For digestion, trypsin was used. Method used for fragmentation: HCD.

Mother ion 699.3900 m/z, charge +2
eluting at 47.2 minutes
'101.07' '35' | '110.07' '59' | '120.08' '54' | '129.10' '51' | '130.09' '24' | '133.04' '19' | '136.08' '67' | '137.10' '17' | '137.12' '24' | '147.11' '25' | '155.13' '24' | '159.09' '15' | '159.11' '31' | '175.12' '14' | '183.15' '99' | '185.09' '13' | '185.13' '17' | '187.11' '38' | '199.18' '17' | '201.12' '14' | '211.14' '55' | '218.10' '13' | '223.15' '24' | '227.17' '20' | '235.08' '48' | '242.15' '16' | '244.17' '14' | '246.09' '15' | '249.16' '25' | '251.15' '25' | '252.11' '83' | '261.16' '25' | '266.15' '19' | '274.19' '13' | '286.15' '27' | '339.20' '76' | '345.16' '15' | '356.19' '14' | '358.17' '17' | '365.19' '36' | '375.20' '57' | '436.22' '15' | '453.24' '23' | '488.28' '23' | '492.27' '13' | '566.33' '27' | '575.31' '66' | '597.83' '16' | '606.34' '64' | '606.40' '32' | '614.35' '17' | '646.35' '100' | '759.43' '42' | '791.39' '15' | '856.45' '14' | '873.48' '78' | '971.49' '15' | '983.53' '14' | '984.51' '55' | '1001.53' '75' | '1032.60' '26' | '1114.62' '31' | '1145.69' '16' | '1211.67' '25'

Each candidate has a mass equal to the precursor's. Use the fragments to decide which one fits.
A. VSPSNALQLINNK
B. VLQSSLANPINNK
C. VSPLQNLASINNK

C
b and y ions matched to peaks: 8 for A, 4 for B and 13 for C.

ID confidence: very high, 99%
Interpreted peaks: y6+ (646.35) | int PL-CO (183.15) | y8+ (873.48) | int PLQ (339.20) | y9+ (1001.53) | y5+ (575.31) | y11++ (606.34) | y3+ (375.20) | y9-NH3+ (984.51) | int PL (211.14) | y1-H2O+ (129.10) | y7+ (759.43) | b2+ (187.11) | Imm-Q (101.07) | y10+ (1114.62) | a2+ (159.11) | int PLQNL (566.33) | y11+ (1211.67) | y1+ (147.11) | y2+ (261.16) | y1-NH3+ (130.09) | y4+ (488.28) | int PLQN (453.24) | b3-H2O+ (266.15) | y3-NH3+ (358.17) | int LA (185.13) | y11-NH3++ (597.83) | int LQ (242.15) | int SI (201.12) | y9-H2O+ (983.53) | y8-NH3+ (856.45) | int LQN (356.19) | y9-H2O++ (492.27) | int SP (185.09)